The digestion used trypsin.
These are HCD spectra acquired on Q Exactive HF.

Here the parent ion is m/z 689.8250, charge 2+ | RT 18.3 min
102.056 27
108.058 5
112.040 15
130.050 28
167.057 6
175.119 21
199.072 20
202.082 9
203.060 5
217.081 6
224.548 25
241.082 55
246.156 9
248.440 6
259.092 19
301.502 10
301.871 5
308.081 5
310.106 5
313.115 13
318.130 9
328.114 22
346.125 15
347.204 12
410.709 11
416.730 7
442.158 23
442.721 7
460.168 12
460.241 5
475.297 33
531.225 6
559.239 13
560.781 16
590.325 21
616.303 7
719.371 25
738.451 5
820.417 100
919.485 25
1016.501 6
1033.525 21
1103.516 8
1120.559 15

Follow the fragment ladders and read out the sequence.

With a charge of 2+, the precursor at m/z 689.8250 amounts to 1377.635 Da as a neutral molecule.

The y series is read from the C-terminus and starts from water plus a proton (19.018):
y1 175.119: +156.101 = R
y2 246.156: +71.037 = A
y3 347.204: +101.048 = T
y4 475.297: +128.093 = K
y5 590.325: +115.028 = D
y6 719.371: +129.046 = E
y7 820.417: +101.046 = T
y8 919.485: +99.068 = V
y9 1033.525: +114.040 = N
y10 1120.559: +87.034 = S
From the last y ion up to MH+: 258.08 = a gap consistent with E + E

b series, read from the N-terminus, starting from a proton (1.007):
b1 130.050: +129.043 = a gap consistent with E
b2 259.092: +129.042 = E
b3 346.125: +87.033 = S
b4 460.168: +114.043 = N
b5 559.239: +99.071 = V

Reading, N- to C-terminus: [129.043 Da]ESNVTEDKTAR (unresolved stretches are given as masses).

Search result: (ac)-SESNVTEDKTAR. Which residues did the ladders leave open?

129.043 Da is (ac)-S, whose residues add up to 129.043.
Whole peptide: calculated 1377.637 Da, measured 1377.635.

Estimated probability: 99%
What each peak is: 102.056 -> a1 | 130.050 -> b1 | 175.119 -> y1 | 199.072 -> int(ES-H2O) | 202.082 -> int(SN) | 217.081 -> int(ES) | 241.082 -> b2-H2O | 246.156 -> y2 | 259.092 -> b2 | 318.130 -> a3 | 328.114 -> b3-H2O | 346.125 -> b3 | 347.204 -> y3 | 410.709 -> y7 2+ | 442.158 -> b4-H2O | 460.168 -> b4 | 460.241 -> y8 2+ | 475.297 -> y4 | 559.239 -> b5 | 560.781 -> y10 2+ | 590.325 -> y5 | 616.303 -> y11-H2O 2+ | 719.371 -> y6 | 820.417 -> y7 | 919.485 -> y8 | 1016.501 -> y9-NH3 | 1033.525 -> y9 | 1120.559 -> y10